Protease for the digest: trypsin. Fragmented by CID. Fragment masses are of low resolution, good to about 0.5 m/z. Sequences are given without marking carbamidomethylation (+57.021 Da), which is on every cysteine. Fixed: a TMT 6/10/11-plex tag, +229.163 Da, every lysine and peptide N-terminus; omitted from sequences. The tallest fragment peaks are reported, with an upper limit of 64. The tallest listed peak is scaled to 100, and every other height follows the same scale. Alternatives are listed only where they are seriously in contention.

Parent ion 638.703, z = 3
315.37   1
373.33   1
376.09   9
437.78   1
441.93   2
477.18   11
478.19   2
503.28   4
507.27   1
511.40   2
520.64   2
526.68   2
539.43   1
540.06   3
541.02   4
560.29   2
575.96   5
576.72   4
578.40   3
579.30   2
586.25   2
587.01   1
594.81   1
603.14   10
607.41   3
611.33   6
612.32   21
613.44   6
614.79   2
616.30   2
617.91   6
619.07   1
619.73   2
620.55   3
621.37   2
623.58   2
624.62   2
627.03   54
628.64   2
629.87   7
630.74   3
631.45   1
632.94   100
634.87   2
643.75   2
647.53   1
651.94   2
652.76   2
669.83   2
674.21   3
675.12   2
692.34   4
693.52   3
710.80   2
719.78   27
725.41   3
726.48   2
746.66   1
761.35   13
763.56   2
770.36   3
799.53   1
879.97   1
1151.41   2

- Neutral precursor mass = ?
  In daltons, 1913.087, from (m/z − 1.00728) × 3.

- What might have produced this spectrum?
  VLVAPPSEEANTTK
Match probability: 0.99

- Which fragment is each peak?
  376.09 = y1, 477.18 = y2, 578.40 = y3, 692.34 = y4, 651.94 = y10++, 612.32 = b4, 719.78 = b12++, 674.21 = y4-H2O, 603.14 = y9++ or b10-H2O++, 761.35 = b13-H2O++ or b13-NH3++, 632.94 = p-H2O+++, 478.19 = y2 M+1, 613.44 = b4 M+1

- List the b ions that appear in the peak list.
  b4 and b12.

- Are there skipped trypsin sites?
  No missed sites.

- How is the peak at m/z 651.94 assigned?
  m/z 651.94, ion y10++, the last 10 residues (PPSEEANTTK), charge 2+.

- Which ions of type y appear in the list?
  y1, y2, y3, y4 and y10.